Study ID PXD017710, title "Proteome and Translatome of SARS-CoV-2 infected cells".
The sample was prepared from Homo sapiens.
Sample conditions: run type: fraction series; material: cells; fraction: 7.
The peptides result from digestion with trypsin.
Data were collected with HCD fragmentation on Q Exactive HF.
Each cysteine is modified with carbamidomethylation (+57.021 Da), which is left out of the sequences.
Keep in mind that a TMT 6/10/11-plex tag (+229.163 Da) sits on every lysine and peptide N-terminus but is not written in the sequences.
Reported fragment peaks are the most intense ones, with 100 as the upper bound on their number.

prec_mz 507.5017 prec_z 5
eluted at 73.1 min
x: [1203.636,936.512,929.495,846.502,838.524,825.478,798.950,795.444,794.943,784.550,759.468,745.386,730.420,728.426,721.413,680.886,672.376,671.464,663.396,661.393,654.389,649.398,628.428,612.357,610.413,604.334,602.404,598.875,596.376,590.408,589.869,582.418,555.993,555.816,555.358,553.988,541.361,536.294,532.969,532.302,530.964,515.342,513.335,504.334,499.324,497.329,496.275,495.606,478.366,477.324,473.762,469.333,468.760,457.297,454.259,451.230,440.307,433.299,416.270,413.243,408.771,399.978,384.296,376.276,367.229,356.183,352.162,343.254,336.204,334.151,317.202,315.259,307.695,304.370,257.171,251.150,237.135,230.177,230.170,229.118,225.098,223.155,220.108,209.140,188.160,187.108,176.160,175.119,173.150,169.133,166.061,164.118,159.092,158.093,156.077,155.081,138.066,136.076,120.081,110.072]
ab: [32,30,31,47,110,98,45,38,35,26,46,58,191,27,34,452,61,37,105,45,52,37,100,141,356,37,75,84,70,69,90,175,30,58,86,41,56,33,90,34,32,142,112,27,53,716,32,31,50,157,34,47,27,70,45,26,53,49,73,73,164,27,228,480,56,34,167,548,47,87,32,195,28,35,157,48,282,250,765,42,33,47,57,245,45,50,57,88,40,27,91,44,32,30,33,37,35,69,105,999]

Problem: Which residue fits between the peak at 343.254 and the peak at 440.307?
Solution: gap=97.053; residue=proline (P); residue mass=97.053

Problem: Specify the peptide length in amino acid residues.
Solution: Number of residues: 19.

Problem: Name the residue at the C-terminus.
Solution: Lysine, K.

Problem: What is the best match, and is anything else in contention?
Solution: LPGLIDVHVHLREPGGTHK - 99%

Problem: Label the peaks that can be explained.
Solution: 376.276 y1, 513.335 y2, 257.171 y2^2, 307.695 y3^2, 336.204 y4^2, 728.426 y5, 825.478 y6, 413.243 y6^2, 555.816 y8^2, 612.357 y9^2, 680.886 y10^2, 454.259 y10^3, 730.420 y11^2, 798.950 y12^2, 532.969 y12^3, 604.334 y14^3, 343.254 b1, 440.307 b2, 497.329 b3, 610.413 b4, 838.524 b6, 596.376 y3-18, 936.512 y7-18, 468.760 y7-18^2, 672.376 y10-17^2, 721.413 y11-18^2, 846.502 b13-17^2, 315.259 a1, 469.333 a3, 582.418 a4, 155.081 PG internal, 209.140 VH-28 internal, 223.155 HL-28 internal, 229.118 ID internal, 237.135 VH internal, 251.150 HL internal, 352.162 DVH internal, 451.230 DVHV internal, 496.275 PGLID internal, 536.294 HLRE internal, 110.072 immonium H, 230.170 tag ion

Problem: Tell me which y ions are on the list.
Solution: y1, y2, y3, y4, y5, y6, y8, y9, y10, y11, y12 and y14.

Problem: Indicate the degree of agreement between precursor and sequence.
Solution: From the calculated m/z, 507.5012, an error of +1.0 ppm follows.